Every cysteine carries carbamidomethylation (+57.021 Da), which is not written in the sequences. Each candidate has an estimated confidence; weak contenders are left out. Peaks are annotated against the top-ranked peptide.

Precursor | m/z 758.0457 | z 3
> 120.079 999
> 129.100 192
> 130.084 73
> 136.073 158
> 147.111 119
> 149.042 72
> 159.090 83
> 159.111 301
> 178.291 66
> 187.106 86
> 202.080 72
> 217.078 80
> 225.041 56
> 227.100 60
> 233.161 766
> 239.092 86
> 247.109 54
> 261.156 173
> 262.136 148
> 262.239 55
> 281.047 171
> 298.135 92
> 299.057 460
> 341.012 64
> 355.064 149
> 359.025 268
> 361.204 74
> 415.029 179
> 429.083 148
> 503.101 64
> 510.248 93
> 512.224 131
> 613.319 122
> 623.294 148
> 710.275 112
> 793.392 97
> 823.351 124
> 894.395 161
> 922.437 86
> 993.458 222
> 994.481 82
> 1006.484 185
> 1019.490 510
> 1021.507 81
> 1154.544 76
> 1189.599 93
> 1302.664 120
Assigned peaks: y(1)+ = 147.111, y(2)+ = 262.136, y(3)+ = 361.204, y(5)+ = 623.294, y(7)+ = 793.392, y(8)+ = 922.437, y(9)+ = 1019.490, y(9)++ = 510.248, y(11)+ = 1189.599, y(12)+ = 1302.664, y(18)++ = 1006.484, b(2)+ = 261.156, b(10)+ = 1154.544, y(1)-H2O+ = 129.100, y(1)-NH3+ = 130.084, a(2)+ = 233.161, internal-NS = 202.080, internal-SE = 217.078, internal-PE = 227.100, internal-PEA = 298.135, internal-PEAVD = 512.224, immonium F = 120.079
Likeliest peptide: FINSENQHLAVPEAVDFVDK
Certainty: probable, 90%
Elemental formula: C102H154N26O33 | Mass error: -0.8 ppm | Matched intensity: 56% | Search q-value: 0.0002

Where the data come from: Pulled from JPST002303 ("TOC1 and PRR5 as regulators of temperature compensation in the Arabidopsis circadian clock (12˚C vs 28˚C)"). Organism of origin: Arabidopsis thaliana. Proteins were proteolysed with trypsin. Instrument used: Orbitrap Exploris 480. Fragmentation used: HCD.